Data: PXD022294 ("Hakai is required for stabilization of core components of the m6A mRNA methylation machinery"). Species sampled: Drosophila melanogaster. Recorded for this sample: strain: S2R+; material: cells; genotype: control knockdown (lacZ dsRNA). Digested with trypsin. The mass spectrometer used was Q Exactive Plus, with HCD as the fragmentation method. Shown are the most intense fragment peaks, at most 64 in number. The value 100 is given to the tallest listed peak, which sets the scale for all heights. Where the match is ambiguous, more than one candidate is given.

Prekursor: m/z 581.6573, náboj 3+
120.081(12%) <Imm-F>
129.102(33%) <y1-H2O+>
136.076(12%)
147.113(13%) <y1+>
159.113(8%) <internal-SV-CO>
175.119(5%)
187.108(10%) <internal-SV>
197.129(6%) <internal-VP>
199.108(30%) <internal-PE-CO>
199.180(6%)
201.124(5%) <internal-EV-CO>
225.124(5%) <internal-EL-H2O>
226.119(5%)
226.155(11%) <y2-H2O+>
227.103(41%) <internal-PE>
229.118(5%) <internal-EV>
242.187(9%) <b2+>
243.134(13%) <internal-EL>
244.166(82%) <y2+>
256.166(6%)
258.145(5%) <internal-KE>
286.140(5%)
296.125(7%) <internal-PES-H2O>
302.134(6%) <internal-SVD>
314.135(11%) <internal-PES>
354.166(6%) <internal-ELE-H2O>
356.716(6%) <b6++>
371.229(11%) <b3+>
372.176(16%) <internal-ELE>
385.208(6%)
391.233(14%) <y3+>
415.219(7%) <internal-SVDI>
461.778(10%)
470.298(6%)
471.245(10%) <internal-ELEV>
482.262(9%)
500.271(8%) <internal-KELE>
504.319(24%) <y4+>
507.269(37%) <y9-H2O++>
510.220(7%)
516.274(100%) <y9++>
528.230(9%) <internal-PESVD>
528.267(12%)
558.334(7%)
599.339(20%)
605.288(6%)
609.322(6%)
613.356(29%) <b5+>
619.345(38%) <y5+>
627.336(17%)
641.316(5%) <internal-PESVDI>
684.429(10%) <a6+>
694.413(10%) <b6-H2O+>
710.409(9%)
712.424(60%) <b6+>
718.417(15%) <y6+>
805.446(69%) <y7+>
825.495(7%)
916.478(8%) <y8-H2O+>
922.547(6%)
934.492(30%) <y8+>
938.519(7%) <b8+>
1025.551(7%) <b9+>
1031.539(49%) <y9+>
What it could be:
1. IKELEVPESVDIFPK, probability 98%
Chemical formula: C81H131N17O25; Calculated monoisotopic mass: 1741.9502 Da; Explained intensity: 84%; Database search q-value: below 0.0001; Protein match: Protein unc-13 homolog 4B (stac, Q9VBY8); Taxon: Drosophila melanogaster